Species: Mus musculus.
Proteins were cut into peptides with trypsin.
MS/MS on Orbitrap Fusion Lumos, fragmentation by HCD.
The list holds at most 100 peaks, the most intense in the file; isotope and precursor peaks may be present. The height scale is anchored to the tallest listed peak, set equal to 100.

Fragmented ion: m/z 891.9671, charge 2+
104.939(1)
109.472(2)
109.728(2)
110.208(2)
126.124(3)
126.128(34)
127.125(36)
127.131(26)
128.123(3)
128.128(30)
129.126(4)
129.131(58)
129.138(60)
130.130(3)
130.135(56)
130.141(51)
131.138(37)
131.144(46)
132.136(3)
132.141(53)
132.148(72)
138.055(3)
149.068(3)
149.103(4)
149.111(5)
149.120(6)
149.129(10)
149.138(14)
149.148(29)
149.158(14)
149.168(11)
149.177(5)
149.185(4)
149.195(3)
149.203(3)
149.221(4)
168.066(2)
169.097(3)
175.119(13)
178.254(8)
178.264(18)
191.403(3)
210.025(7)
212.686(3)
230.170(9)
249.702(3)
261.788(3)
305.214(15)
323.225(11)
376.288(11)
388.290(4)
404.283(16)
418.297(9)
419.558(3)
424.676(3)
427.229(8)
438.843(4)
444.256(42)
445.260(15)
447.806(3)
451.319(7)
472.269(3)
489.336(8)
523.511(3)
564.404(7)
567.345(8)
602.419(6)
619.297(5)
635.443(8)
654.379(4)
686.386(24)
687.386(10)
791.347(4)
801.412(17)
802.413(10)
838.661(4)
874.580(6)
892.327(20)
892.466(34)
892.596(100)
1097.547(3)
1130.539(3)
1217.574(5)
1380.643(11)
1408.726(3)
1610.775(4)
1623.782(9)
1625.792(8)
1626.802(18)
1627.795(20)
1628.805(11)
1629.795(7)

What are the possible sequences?
(tmtpro)-VYSVNDDLEPATR
Confidence in the match: very high

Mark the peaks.
126.124 is tag reporter | 126.128 is tag reporter | 127.125 is tag reporter | 127.131 is tag reporter | 128.123 is tag reporter | 128.128 is tag reporter | 129.126 is tag reporter | 129.131 is tag reporter | 129.138 is tag reporter | 130.130 is tag reporter | 130.135 is tag reporter | 130.141 is tag reporter | 131.138 is tag reporter | 131.144 is tag reporter | 132.136 is tag reporter | 132.141 is tag reporter | 132.148 is tag reporter | 175.119 is y1+ | 305.214 is cleaved tag | 376.288 is a1+ | 404.283 is b1+ | 427.229 is y4-NH3+ | 444.256 is y4+ | 445.260 is y4+ isotope | 567.345 is b2+ | 654.379 is b3+ | 686.386 is y6+ | 687.386 is y6+ isotope | 801.412 is y7+ | 802.413 is y7+ isotope | 1097.547 is b7+